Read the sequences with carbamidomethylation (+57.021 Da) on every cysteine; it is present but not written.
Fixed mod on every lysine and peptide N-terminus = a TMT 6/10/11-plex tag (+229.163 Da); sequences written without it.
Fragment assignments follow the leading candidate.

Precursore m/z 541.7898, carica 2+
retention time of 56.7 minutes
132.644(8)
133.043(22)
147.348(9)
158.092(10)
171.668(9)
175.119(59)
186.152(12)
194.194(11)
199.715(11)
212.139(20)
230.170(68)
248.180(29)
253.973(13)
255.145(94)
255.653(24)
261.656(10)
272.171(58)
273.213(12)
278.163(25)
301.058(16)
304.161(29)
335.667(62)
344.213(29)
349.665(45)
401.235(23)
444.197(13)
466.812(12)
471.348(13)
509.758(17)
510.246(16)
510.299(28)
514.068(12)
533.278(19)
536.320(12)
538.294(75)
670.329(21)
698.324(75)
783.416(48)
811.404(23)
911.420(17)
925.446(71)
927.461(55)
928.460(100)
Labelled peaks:
175.119  y1
272.171  y2
344.213  b1
401.235  b2
538.294  b3
698.324  b4
349.665  b4++
811.404  b5
158.092  y1-NH3
255.145  y2-NH3
510.299  a3
670.329  a4
783.416  a5
533.278  precursor-NH3++
133.043  immonium C(cam)
230.170  cleaved tag
Leading candidate: NGHCIPR 0.95
Modifications: only the fixed ones
Monoisotopic mass: 1081.5654 Da
Error: -0.3 ppm
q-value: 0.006
Source protein: Basement membrane-specific heparan sulfate proteoglycan core protein (HSPG2, P98160)
Position in protein: 294-300
Taxon: Homo sapiens
Stretches of unproven order: none

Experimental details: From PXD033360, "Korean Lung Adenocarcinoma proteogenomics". Organism(s): Homo sapiens. Conditions of this sample: material: lung tissue; clinical group: never-smoker lung adenocarcinoma without EGFR or ALK alteration; extract: tryptic peptides, high-pH reversed-phase fraction, global proteome; fraction: 2. Proteins were subjected to digestion with trypsin. Setup: Q Exactive, HCD.